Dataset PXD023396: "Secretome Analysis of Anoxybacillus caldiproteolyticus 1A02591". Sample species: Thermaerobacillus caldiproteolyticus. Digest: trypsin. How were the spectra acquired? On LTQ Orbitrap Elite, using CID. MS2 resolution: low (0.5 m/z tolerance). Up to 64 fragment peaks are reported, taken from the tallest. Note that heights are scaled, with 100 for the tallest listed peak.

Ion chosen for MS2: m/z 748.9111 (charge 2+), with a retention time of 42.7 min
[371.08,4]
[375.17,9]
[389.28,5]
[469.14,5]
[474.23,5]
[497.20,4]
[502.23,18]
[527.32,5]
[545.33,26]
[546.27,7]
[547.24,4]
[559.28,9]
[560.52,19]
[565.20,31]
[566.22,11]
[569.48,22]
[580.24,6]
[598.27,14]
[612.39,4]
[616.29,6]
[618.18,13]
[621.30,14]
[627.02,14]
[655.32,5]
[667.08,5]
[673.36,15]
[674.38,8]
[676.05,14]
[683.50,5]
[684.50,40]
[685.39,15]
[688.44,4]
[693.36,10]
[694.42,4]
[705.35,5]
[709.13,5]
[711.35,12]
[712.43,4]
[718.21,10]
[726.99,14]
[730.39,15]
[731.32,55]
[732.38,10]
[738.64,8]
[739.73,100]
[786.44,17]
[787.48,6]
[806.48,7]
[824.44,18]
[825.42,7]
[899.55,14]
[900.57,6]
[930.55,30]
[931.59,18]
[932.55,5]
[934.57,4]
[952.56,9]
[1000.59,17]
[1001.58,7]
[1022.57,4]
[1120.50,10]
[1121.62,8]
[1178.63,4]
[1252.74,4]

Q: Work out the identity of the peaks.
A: 739.73: precursor-H2O++, 545.33: y5, 569.48: y10++, 560.52: y10-H2O++, 824.44: b7, 786.44: y7, 1000.59: y9, 673.36: y6, 598.27: b5, 899.55: y8, 627.02: y11++, 676.05: b12++, 711.35: b6, 693.36: b6-H2O, 952.56: b8, 674.38: y6 iso1, 1001.58: y9 iso1, 806.48: b7-H2O, 546.27: y5 iso1, 825.42: b7 iso1, 580.24: b5-H2O, 900.57: y8 iso1, 787.48: y7 iso1, 527.32: y5-H2O, 469.14: a4, 655.32: y6-H2O, 712.43: b6 iso1, 497.20: b4, 1178.63: b10, 694.42: b6-H2O iso1, 1252.74: y11, 934.57: b8-H2O

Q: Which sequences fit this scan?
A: MIDHTLLKPEATK (confidence 0.99)

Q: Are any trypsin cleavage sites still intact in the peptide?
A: Zero missed sites.